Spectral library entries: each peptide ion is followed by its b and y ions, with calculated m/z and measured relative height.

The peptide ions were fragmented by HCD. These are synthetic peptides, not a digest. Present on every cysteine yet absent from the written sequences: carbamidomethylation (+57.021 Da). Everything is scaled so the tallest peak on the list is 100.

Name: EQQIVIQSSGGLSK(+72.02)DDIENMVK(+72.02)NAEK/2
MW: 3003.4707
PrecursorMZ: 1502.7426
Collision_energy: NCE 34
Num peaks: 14
147.113 12 y1
258.108 43 b2
276.155 13 y2
347.193 23 y3
386.167 100 b3
461.235 43 y4
499.251 70 b4
598.320 29 b5
661.352 100 y5
760.420 32 y6
891.460 13 y7
1005.503 36 y8
1134.546 28 y9
1362.657 21 y11

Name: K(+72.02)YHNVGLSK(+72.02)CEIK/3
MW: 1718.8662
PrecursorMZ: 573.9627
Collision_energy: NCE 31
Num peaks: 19
147.113 77 y1
251.126 13 b3++
260.197 52 y2
308.148 44 b4++
357.682 6 b5++
364.187 12 b2
386.193 37 b6++
389.239 5 y3
442.735 5 b7++
501.246 51 b3
549.270 4 y4
615.289 31 b4
678.851 2 y11++
714.357 23 b5
730.846 5 b11++
771.378 100 b6
884.462 26 b7
971.495 6 b8
1006.524 17 y8

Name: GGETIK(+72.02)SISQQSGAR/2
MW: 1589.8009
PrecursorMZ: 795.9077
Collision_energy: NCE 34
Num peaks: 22
115.050 3 b2
175.119 18 y1
244.093 8 b3
246.156 1 y2
303.178 5 y3
345.140 16 b4
373.190 1 b7++
390.210 8 y4
458.225 4 b5
518.268 8 y5
567.299 2 y10++
623.841 1 y11++
646.327 10 y6
658.341 2 b6
733.359 52 y7
745.373 1 b7
846.443 28 y8
933.475 100 y9
1073.547 1 b10
1133.591 89 y10
1246.675 15 y11
1347.723 3 y12

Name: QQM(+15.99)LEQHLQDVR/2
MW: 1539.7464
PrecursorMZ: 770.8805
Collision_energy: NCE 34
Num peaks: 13
175.119 33 y1
257.124 9 b2
274.187 100 y2
389.214 8 y3
517.273 17 y4
569.304 5 y9++
630.357 20 y5
642.822 4 y10++
767.416 28 y6
895.474 25 y7
1024.517 26 y8
1137.601 16 y9
1284.636 8 y10

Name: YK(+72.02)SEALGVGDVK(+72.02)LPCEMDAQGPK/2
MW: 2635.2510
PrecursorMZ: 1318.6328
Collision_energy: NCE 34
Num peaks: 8
244.166 26 y2
301.187 50 y3
364.187 84 b2
429.246 58 y4
451.219 49 b3
500.283 100 y5
615.310 52 y6
746.350 32 y7

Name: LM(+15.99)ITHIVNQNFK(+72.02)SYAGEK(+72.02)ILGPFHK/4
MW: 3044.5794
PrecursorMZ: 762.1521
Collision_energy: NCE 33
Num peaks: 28
147.113 40 y1
261.127 18 b2
284.172 31 y2
306.662 12 b5++
406.245 9 y7++
506.303 14 y8++
528.293 33 y4
533.789 20 b9++
585.314 100 y5
590.811 11 b10++
612.317 28 b5
698.398 88 y6
716.385 20 y12++
725.401 22 b6
759.901 26 y13++
811.482 39 y7
824.470 28 b7
859.959 11 y14++
924.969 9 b15++
938.513 21 b8
990.515 10 y16++
1011.599 21 y8
1066.571 13 b9
1197.663 46 y10
1268.700 42 y11
1327.683 12 b11
1431.763 11 y12
1518.795 29 y13

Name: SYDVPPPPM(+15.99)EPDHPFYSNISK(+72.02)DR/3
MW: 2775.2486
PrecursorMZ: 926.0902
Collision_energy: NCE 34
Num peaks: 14
175.119 40 y1
251.103 38 b2
366.130 100 b3
577.294 13 y4
649.822 11 y10++
804.421 7 y6
891.453 16 y7
1054.516 18 y8
1059.484 10 y17++
1156.536 10 y19++
1201.585 8 y9
1298.638 25 y10
1435.696 20 y11
1647.776 5 y13